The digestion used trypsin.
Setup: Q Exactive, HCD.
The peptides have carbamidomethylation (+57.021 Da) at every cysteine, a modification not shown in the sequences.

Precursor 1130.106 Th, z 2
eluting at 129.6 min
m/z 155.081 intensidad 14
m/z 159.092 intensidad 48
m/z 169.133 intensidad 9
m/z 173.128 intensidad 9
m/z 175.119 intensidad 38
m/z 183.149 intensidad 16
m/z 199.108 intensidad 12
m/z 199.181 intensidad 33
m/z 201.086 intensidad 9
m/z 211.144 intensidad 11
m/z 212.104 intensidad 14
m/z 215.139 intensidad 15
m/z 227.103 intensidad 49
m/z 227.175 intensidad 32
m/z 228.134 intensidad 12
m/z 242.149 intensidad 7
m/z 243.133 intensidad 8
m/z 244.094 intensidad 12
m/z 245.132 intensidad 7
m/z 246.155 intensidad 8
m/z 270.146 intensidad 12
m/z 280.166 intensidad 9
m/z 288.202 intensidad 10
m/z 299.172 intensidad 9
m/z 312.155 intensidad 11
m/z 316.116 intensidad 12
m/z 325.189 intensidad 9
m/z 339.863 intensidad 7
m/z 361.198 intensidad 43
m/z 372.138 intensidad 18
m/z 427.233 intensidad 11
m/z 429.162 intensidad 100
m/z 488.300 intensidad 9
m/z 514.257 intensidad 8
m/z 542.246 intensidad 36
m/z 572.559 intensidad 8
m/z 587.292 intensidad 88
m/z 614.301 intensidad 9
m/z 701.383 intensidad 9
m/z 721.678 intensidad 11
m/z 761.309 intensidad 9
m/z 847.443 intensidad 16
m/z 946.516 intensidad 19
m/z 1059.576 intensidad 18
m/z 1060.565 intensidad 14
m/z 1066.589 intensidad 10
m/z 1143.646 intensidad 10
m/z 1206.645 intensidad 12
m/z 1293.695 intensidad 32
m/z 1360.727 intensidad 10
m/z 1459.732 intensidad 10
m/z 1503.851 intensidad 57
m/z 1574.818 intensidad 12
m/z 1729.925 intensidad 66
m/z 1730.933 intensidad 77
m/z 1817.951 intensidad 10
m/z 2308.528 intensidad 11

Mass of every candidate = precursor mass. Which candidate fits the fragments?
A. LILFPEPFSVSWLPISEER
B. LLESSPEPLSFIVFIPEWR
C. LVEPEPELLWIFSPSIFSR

Candidate B, LLESSPEPLSFIVFIPEWR. Ion types: b and y; matched: 3 for A, 8 for B and 2 for C.

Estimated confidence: almost certain, 99%
Identified fragments:
- W immonium, 159.092
- y_1, 175.119
- PL-CO internal, 183.149
- PE-CO internal, 199.108
- a_2, 199.181
- PL internal, 211.144
- LE-CO internal, 215.139
- PE internal, 227.103
- b_2, 227.175
- LE internal, 243.133
- y_2, 361.198
- y_4, 587.292
- y_6, 847.443
- y_7, 946.516
- y_10, 1293.695
- y_14, 1729.925
- y_14+i, 1730.933